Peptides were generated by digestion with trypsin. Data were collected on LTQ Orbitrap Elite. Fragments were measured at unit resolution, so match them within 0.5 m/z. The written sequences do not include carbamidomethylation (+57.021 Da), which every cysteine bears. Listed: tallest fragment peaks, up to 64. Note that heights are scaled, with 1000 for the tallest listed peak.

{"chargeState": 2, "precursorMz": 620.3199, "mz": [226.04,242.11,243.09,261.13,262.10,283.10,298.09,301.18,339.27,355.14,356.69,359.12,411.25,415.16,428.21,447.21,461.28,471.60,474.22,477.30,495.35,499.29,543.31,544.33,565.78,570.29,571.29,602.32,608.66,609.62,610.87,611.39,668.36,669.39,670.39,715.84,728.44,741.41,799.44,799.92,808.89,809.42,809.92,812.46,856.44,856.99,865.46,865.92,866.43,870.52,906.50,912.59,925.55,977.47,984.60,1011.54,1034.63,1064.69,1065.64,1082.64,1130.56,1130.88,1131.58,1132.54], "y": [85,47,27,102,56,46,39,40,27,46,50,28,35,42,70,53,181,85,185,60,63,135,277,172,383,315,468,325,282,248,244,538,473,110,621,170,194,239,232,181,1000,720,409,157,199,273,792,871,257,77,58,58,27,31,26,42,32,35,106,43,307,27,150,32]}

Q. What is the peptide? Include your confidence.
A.
1) GQELAAPVPDSR (probable, 95%)

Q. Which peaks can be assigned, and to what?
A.
474.22  y4
670.39  y6
741.41  y7
812.46  y8
925.55  y9
428.21  b4
499.29  b5
570.29  b6
1065.64  b11
359.12  y3-H2O
298.09  b3-NH3
411.25  b4-NH3
611.39  p-H2O(2+)

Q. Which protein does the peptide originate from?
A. Carboxysome shell protein (BAE27_10680, A0A1E7YL28), residues 785 to 796.

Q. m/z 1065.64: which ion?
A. m/z 1065.64: b11, the first 11 residues (GQELAAPVPDS), charge 1+.

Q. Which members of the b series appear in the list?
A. b4, b5, b6 and b11.